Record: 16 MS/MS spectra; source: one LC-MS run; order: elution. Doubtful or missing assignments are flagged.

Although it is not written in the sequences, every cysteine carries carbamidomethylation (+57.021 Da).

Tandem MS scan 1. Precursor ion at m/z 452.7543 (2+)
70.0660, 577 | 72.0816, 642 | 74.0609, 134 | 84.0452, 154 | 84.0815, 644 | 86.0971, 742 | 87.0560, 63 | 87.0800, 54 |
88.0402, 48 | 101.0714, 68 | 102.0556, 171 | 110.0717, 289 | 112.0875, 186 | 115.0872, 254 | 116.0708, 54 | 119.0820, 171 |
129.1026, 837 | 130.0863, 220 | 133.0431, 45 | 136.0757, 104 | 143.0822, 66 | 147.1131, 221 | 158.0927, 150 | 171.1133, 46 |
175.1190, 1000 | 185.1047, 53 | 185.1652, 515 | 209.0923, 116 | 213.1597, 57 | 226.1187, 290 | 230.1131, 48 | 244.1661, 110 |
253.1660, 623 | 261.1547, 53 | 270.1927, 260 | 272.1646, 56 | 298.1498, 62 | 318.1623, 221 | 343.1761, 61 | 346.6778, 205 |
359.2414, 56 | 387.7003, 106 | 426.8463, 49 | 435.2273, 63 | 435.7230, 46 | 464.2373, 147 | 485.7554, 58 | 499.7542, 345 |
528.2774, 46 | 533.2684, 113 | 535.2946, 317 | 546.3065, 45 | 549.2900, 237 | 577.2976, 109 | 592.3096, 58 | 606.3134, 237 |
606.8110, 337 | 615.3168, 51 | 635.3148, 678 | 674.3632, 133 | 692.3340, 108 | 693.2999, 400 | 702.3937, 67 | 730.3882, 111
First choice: LRPYAER 60%
Measured neutral mass: 903.494 Da
Explained peaks: 175.1190 y1, 635.3148 y5, 318.1623 y5^2, 270.1927 b2, 730.3882 b6, 158.0927 y1-NH3, 387.7003 y6-NH3^2, 253.1660 b2-NH3, 702.3937 a6, 70.0660 P immonium, 84.0452 E-H2O immonium, 86.0971 L/I immonium, 102.0556 E immonium, 112.0875 R-NH3 immonium, 136.0757 Y immonium

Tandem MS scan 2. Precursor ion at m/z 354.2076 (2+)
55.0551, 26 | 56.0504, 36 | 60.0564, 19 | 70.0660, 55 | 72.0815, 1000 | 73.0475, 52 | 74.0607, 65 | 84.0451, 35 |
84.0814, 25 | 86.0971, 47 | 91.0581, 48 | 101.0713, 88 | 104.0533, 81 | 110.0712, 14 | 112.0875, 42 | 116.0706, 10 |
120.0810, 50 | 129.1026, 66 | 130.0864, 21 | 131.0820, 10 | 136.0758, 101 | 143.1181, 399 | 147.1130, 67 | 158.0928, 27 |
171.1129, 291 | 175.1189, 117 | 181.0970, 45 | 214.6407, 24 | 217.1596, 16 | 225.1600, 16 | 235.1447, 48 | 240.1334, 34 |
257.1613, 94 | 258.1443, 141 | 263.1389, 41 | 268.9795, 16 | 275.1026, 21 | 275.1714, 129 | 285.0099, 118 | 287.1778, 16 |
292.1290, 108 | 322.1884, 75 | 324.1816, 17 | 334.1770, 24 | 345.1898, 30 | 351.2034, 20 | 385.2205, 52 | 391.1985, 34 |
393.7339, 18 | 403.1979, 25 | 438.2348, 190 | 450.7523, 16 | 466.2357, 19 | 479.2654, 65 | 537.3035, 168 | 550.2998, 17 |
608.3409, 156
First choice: no peptide assigned
Measured neutral mass: 706.401 Da

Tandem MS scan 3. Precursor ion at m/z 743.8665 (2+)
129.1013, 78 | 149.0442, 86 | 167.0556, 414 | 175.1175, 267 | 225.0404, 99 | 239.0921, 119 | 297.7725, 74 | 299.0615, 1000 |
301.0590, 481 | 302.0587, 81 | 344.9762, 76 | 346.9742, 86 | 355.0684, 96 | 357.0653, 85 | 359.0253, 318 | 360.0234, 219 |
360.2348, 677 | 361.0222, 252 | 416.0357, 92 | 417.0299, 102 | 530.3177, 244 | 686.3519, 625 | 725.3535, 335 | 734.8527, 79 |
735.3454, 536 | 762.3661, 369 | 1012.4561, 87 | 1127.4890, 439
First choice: DRAGLPDSAEDKGR 90%
Mods: none
Backbone bonds with an ion: 5 of 13
Measured neutral mass: 1485.718 Da
Explained peaks: 175.1175 y1, 360.2348 y3, 762.3661 y7, 686.3519 y13^2, 725.3535 b7, 1012.4561 b10, 1127.4890 b11, 734.8527 precursor-H2O^2, 735.3454 precursor-NH3^2

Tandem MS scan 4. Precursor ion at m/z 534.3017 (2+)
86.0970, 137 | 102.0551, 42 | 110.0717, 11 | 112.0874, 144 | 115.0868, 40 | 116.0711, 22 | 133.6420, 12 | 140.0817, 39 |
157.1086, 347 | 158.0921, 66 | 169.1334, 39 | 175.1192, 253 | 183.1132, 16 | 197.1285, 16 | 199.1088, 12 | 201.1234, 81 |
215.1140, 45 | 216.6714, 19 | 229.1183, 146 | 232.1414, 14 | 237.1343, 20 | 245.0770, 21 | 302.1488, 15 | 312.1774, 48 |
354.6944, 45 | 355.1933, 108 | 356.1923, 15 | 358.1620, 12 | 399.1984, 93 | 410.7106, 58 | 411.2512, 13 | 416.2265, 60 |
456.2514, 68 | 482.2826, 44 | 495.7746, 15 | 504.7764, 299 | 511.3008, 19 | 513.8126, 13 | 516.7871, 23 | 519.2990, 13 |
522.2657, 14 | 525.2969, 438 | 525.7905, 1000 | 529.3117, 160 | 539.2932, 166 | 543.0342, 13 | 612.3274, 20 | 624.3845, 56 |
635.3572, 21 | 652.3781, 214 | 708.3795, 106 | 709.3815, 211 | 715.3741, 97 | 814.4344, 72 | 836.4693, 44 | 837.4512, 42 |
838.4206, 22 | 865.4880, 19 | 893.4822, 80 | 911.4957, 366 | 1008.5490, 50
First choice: RPVGELPSGR 99%
Mods: none
Backbone bonds with an ion: 7 of 9
Measured neutral mass: 1066.589 Da
Explained peaks: 175.1192 y1, 232.1414 y2, 416.2265 y4, 529.3117 y5, 715.3741 y7, 814.4344 y8, 911.4957 y9, 456.2514 y9^2, 539.2932 b5, 652.3781 b6, 836.4693 b8, 893.4822 b9, 157.1086 y1-H2O, 158.0921 y1-NH3, 215.1140 y2-NH3, 302.1488 y3-NH3, 399.1984 y4-NH3, 511.3008 y5-H2O, 237.1343 b2-NH3, 522.2657 b5-NH3, 635.3572 b6-NH3, 624.3845 a6, 865.4880 a9, 525.2969 precursor-H2O^2, 525.7905 precursor-NH3^2, 169.1334 PV-CO internal, 197.1285 PV internal, 86.0970 L/I immonium, 102.0551 E immonium, 112.0874 R-NH3 immonium

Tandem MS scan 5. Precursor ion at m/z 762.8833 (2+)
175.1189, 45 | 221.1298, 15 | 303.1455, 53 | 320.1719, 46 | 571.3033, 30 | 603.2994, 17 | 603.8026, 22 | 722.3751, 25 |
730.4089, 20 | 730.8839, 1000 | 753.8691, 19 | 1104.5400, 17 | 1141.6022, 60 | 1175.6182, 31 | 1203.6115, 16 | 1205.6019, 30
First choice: YRPGGANTSSLVM(ox)R 90%
Mods: oxidation on M13
Backbone bonds with an ion: 4 of 13
Measured neutral mass: 1523.752 Da
Explained peaks: 175.1189 y1, 1205.6019 y12, 603.2994 y12^2, 320.1719 b2, 1104.5400 b11, 1203.6115 b12, 1141.6022 y12-CH4SO, 571.3033 y12-CH4SO^2, 303.1455 b2-NH3, 1175.6182 a12, 730.8839 precursor-CH4SO^2, 603.8026 y12^2+i

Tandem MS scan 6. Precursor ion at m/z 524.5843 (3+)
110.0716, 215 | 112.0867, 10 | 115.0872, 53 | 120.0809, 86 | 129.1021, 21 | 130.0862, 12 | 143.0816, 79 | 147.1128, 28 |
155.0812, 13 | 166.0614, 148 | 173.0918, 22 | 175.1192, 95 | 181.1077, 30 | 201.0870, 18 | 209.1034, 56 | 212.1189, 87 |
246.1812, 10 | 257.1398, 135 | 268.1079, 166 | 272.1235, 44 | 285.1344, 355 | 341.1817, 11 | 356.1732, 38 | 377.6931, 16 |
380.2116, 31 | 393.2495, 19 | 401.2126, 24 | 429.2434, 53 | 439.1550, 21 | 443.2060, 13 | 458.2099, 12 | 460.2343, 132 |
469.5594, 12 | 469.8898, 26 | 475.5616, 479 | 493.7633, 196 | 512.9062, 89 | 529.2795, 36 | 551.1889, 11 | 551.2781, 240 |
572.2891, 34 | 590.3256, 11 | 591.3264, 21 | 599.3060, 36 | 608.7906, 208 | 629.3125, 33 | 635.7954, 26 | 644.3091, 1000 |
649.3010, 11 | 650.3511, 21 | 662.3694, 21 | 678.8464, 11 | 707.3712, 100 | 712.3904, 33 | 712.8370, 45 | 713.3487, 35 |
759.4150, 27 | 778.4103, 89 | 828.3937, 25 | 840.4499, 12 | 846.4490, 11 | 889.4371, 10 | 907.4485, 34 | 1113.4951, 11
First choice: FHADDEQLRPMGR 99%
Mods: none
Backbone bonds with an ion: 8 of 12
Measured neutral mass: 1570.731 Da
Explained peaks: 175.1192 y1, 460.2343 y4, 429.2434 y7^2, 493.7633 y8^2, 551.2781 y9^2, 608.7906 y10^2, 644.3091 y11^2, 712.8370 y12^2, 475.5616 y12^3, 285.1344 b2, 356.1732 b3, 443.2060 y4-NH3, 599.3060 y5-NH3, 712.3904 y6-NH3, 840.4499 y7-NH3, 635.7954 y11-NH3^2, 257.1398 a2, 181.1077 HA-CO internal, 209.1034 HA internal, 439.1550 HADD internal, 110.0716 H immonium, 112.0867 R-NH3 immonium, 120.0809 F immonium

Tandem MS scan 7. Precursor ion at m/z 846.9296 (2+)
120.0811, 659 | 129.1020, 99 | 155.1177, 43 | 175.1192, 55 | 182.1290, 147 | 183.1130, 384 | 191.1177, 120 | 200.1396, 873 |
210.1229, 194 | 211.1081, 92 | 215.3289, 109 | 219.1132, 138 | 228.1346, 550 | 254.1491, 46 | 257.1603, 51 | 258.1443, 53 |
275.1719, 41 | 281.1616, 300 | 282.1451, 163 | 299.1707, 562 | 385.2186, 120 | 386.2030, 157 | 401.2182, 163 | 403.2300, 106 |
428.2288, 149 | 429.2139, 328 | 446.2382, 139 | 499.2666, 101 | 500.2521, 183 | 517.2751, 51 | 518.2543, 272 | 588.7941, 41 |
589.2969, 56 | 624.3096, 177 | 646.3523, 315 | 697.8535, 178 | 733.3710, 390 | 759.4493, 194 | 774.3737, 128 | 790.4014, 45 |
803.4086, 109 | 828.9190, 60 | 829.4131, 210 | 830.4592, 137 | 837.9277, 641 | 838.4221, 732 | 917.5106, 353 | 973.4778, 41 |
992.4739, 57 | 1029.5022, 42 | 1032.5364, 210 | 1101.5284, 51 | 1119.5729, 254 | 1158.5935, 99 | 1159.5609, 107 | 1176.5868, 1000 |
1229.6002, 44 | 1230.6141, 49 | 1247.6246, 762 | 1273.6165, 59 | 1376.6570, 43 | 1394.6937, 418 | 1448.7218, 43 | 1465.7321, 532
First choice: QVAFAGSDSALKDQQK 99%
Mods: none
Backbone bonds with an ion: 13 of 15
Measured neutral mass: 1691.845 Da
Explained peaks: 275.1719 y2, 403.2300 y3, 518.2543 y4, 646.3523 y5, 759.4493 y6, 830.4592 y7, 917.5106 y8, 1032.5364 y9, 1119.5729 y10, 1176.5868 y11, 588.7941 y11^2, 1247.6246 y12, 624.3096 y12^2, 1394.6937 y13, 697.8535 y13^2, 1465.7321 y14, 733.3710 y14^2, 228.1346 b2, 299.1707 b3, 446.2382 b4, 517.2751 b5, 129.1020 y1-H2O, 257.1603 y2-H2O, 258.1443 y2-NH3, 385.2186 y3-H2O, 386.2030 y3-NH3, 1159.5609 y11-NH3, 1229.6002 y12-H2O, 1230.6141 y12-NH3, 1376.6570 y13-H2O, 1448.7218 y14-NH3, 774.3737 y15-NH3^2, 210.1229 b2-H2O, 211.1081 b2-NH3, 281.1616 b3-H2O, 282.1451 b3-NH3, 428.2288 b4-H2O, 429.2139 b4-NH3, 499.2666 b5-H2O, 500.2521 b5-NH3, 1029.5022 b11-H2O, 1158.5935 b12-NH3, 1273.6165 b13-NH3, 200.1396 a2, 837.9277 precursor-H2O^2, 838.4221 precursor-NH3^2, 191.1177 AF-CO internal, 219.1132 AF internal, 120.0811 F immonium, 589.2969 y11^2+i

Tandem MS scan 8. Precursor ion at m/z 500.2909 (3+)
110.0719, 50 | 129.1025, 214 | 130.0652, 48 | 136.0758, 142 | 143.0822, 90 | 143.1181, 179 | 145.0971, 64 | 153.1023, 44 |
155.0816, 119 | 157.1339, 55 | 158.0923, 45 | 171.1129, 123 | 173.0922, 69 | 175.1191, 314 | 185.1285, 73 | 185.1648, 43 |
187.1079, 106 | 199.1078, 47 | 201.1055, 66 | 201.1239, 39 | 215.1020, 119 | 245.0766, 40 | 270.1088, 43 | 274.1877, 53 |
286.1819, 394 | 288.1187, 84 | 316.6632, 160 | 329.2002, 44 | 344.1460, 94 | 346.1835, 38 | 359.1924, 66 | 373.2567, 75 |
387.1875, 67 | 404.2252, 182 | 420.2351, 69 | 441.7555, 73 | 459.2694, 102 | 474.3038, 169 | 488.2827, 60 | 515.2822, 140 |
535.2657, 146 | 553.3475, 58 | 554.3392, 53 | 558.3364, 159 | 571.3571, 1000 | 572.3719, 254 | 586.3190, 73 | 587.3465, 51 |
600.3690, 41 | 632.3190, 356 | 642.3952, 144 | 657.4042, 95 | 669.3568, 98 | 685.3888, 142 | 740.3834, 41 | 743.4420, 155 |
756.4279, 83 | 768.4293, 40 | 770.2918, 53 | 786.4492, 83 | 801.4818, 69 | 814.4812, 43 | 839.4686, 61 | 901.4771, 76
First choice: AVKDTGLATAPTVVR 99%
Mods: none
Backbone bonds with an ion: 10 of 14
Measured neutral mass: 1497.851 Da
Explained peaks: 175.1191 y1, 274.1877 y2, 373.2567 y3, 474.3038 y4, 571.3571 y5, 286.1819 y5^2, 642.3952 y6, 743.4420 y7, 814.4812 y8, 171.1129 b2, 515.2822 b5, 685.3888 b7, 756.4279 b8, 158.0923 y1-NH3, 553.3475 y5-H2O, 153.1023 b2-H2O, 199.1078 b4-NH3^2, 839.4686 b9-H2O, 420.2351 b9-H2O^2, 143.1181 a2, 145.0971 AT-CO internal, 155.0816 AT-H2O internal, 157.1339 LA-CO internal, 173.0922 AT internal, 185.1285 LA internal, 201.1239 TV internal, 387.1875 DTGL internal

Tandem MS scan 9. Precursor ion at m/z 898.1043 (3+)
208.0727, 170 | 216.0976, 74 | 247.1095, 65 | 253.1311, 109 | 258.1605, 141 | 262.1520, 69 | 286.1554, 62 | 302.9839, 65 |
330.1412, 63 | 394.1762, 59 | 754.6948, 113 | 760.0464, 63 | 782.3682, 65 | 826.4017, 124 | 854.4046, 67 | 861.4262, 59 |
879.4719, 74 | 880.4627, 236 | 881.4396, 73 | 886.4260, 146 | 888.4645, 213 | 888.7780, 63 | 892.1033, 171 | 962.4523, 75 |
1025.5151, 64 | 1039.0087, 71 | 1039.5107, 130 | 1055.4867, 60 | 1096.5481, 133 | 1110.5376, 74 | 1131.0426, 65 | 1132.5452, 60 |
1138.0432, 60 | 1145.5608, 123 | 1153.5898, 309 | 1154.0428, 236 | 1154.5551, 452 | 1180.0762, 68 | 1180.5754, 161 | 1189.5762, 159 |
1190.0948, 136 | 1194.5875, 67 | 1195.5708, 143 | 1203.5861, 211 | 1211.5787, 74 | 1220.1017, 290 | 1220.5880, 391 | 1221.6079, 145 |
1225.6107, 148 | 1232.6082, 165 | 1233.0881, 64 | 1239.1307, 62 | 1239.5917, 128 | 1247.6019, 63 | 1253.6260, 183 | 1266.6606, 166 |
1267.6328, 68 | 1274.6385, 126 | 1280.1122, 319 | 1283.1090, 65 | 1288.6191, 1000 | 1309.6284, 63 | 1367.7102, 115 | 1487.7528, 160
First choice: no reliable match
Measured neutral mass: 2691.291 Da

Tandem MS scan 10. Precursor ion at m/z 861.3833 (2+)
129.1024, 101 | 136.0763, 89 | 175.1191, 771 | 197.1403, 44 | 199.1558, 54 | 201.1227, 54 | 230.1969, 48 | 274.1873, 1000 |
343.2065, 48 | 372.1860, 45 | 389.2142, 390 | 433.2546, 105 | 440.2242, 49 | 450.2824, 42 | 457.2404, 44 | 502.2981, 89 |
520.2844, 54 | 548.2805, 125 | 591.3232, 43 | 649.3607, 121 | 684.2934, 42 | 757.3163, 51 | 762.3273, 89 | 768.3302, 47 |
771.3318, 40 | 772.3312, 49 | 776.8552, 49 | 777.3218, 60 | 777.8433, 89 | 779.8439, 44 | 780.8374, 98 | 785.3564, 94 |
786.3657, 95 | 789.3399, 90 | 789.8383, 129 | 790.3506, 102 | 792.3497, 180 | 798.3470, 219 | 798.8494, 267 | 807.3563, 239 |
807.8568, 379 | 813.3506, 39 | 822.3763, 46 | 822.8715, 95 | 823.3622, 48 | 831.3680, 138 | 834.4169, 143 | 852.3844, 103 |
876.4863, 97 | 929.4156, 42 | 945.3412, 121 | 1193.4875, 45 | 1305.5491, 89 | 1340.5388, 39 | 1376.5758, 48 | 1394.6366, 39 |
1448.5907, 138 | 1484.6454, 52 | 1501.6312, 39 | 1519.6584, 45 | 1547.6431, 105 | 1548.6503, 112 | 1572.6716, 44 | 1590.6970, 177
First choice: unassigned
Measured neutral mass: 1720.752 Da

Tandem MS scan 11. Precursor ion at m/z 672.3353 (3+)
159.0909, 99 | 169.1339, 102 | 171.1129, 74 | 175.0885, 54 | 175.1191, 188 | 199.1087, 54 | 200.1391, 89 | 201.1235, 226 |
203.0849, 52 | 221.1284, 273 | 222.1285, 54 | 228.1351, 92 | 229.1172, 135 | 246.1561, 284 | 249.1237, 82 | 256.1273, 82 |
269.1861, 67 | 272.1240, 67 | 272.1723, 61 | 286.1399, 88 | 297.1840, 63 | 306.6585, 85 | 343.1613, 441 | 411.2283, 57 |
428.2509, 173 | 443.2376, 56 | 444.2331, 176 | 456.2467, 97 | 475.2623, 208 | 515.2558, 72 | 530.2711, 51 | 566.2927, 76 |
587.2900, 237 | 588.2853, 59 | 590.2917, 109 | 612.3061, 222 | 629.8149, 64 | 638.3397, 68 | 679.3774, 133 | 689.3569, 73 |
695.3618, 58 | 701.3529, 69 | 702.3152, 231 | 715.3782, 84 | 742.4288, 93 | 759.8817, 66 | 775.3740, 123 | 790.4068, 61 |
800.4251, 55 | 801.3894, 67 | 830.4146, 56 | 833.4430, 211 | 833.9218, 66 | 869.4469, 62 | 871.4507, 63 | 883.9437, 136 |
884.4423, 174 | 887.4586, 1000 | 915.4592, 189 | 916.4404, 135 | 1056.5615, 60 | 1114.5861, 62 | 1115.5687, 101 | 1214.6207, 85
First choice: TFTFENPWLHRPQDAR 90%
Mods: none
Backbone bonds with an ion: 6 of 15
Measured neutral mass: 2013.984 Da
Explained peaks: 175.1191 y1, 246.1561 y2, 638.3397 y10^2, 695.3618 y11^2, 759.8817 y12^2, 883.9437 y14^2, 249.1237 b2, 221.1284 a2, 159.0909 W immonium, 884.4423 y14^2+i
Probably co-isolated: DLGGLPTVDGAATR/2 at m/z 671.85, with 229.1172 b2, 286.1399 b3, 343.1613 b4, 456.2467 b5, 475.2623 y5, 590.2917 y6, 689.3569 y7, 790.4068 y8, 887.4586 y9, 1114.5861 y12

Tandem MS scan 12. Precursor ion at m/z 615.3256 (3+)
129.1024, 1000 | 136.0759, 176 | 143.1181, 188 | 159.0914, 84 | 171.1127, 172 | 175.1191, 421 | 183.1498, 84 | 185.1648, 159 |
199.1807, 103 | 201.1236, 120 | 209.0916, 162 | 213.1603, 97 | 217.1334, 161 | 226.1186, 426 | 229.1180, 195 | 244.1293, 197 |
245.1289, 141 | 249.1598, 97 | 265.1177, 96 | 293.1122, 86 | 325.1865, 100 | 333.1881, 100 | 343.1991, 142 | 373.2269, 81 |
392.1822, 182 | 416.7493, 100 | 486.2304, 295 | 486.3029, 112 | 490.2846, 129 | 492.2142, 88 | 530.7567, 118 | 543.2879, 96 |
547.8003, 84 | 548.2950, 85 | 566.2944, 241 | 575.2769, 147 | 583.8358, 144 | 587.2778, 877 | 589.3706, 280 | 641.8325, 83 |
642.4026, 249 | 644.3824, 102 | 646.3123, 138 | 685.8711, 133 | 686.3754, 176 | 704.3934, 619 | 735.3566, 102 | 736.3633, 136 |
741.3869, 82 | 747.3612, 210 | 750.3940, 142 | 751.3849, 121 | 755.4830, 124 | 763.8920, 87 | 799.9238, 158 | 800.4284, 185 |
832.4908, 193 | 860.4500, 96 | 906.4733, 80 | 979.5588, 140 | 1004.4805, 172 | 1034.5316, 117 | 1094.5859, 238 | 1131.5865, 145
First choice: unidentified
Measured neutral mass: 1842.955 Da
A peptide near this m/z would explain some peaks: DKVEYIDFKDTSLLR/3 at m/z 614.66, with 175.1191 y1, 244.1293 b2, 343.1991 b3, 589.3706 y5, 704.3934 y6, 832.4908 y7, 979.5588 y8, 1094.5859 y9

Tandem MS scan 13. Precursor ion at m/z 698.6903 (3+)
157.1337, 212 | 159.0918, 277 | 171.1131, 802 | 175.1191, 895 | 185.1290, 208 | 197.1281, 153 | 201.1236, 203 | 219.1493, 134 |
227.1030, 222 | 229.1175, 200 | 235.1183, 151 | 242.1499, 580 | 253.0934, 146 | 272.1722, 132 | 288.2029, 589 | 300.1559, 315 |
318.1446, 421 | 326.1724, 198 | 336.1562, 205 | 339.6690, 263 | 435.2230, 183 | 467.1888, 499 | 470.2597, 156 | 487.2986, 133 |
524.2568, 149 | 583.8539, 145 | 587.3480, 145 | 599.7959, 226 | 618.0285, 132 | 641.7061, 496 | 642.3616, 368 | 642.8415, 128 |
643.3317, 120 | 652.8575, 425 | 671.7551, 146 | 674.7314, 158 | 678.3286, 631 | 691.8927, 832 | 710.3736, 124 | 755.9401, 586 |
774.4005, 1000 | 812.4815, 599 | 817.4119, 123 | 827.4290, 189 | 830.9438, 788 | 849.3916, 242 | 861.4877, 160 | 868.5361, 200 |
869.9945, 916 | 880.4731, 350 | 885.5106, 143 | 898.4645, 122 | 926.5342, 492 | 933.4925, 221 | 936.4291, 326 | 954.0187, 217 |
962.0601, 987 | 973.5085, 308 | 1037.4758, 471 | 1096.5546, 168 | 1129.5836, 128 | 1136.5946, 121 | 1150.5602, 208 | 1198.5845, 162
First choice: IPEVFATSVLTSGNPGPHDR 90%
Mods: none
Backbone bonds with an ion: 7 of 19
Measured neutral mass: 2093.049 Da
Explained peaks: 175.1191 y1, 524.2568 y4, 678.3286 y6, 339.6690 y6^2, 849.3916 y8, 936.4291 y9, 1037.4758 y10, 1150.5602 y11, 827.4290 b8-H2O

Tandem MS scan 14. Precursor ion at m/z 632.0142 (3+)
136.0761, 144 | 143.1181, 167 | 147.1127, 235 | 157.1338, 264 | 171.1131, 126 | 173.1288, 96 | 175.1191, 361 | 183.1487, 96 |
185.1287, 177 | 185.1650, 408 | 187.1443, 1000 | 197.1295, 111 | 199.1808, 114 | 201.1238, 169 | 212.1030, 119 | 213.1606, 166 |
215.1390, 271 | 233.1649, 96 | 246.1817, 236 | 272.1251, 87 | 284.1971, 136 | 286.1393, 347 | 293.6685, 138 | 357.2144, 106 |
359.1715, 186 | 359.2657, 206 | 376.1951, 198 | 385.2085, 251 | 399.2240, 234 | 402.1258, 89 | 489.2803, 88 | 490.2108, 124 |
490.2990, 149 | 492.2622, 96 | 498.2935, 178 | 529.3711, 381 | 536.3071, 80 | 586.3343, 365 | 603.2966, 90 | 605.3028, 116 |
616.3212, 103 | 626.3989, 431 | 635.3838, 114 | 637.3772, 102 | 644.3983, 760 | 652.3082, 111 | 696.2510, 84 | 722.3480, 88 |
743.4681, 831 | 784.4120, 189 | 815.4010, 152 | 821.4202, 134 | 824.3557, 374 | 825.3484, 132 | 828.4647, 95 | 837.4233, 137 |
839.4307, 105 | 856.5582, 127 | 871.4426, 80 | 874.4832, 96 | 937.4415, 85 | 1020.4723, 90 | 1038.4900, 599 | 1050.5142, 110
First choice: TIKFFNDGDIVDGIIVK 99%
Mods: none
Backbone bonds with an ion: 10 of 16
Measured neutral mass: 1893.021 Da
Explained peaks: 147.1127 y1, 246.1817 y2, 359.2657 y3, 529.3711 y5, 644.3983 y6, 743.4681 y7, 856.5582 y8, 215.1390 b2, 490.2990 b4, 637.3772 b5, 1038.4900 b9, 197.1295 b2-H2O, 1020.4723 b9-H2O, 187.1443 a2, 143.1181 GI-CO internal, 171.1131 GI internal, 185.1650 IV-CO internal, 213.1606 IV internal, 272.1251 VDG internal, 284.1971 GII internal, 286.1393 GDI internal, 385.2085 GDIV internal, 399.2240 DGII internal, 402.1258 NDGD internal

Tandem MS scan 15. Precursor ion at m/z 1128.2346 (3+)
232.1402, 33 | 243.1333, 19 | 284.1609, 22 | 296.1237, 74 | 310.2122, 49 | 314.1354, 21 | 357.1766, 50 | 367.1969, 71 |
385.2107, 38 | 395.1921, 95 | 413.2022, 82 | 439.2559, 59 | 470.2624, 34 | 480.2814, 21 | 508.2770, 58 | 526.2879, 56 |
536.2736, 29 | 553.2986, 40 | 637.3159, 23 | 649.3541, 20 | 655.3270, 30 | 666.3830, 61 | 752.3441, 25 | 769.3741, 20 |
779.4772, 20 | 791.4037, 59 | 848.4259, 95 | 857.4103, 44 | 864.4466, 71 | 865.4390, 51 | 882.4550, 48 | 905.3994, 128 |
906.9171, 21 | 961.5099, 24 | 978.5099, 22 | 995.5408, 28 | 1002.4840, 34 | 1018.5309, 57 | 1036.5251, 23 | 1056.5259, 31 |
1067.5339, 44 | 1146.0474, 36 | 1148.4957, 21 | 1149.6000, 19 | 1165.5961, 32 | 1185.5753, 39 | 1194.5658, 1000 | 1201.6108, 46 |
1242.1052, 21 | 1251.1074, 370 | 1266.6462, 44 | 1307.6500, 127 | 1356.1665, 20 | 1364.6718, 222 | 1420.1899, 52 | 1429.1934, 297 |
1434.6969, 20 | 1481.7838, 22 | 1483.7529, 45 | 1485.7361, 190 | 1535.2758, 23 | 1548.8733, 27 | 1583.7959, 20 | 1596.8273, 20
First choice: ESPVIENLLPSAELVSSLRAEQDYSYTSER 90%
Mods: none
Backbone bonds with an ion: 11 of 29
Measured neutral mass: 3381.682 Da
Explained peaks: 905.3994 y7, 1002.4840 y17^2, 1146.0474 y20^2, 1194.5658 y21^2, 1251.1074 y22^2, 1307.6500 y23^2, 1429.1934 y25^2, 1485.7361 y26^2, 1535.2758 y27^2, 1583.7959 y28^2, 314.1354 b3, 413.2022 b4, 526.2879 b5, 655.3270 b6, 769.3741 b7, 882.4550 b8, 995.5408 b9, 1242.1052 y22-H2O^2, 1420.1899 y25-H2O^2, 296.1237 b3-H2O, 395.1921 b4-H2O, 508.2770 b5-H2O, 637.3159 b6-H2O, 752.3441 b7-NH3, 864.4466 b8-H2O, 978.5099 b9-NH3, 1356.1665 b25-NH3^2, 385.2107 a4, 243.1333 IE internal, 284.1609 SPV internal, 310.2122 PVI internal, 357.1766 IEN internal, 439.2559 PVIE internal, 470.2624 IENL internal, 553.2986 PVIEN internal, 666.3830 PVIENL internal

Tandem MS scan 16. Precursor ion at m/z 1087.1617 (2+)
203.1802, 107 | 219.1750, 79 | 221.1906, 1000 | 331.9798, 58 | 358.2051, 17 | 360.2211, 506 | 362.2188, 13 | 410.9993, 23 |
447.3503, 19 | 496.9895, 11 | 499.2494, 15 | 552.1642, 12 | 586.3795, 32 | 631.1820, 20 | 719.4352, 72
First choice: no confident match
Measured neutral mass: 2172.309 Da

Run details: organism=Frankia alni ACN14a. Sample conditions: strain: ACN14a. Cleaved with trypsin. Mass spectrometer: Q Exactive.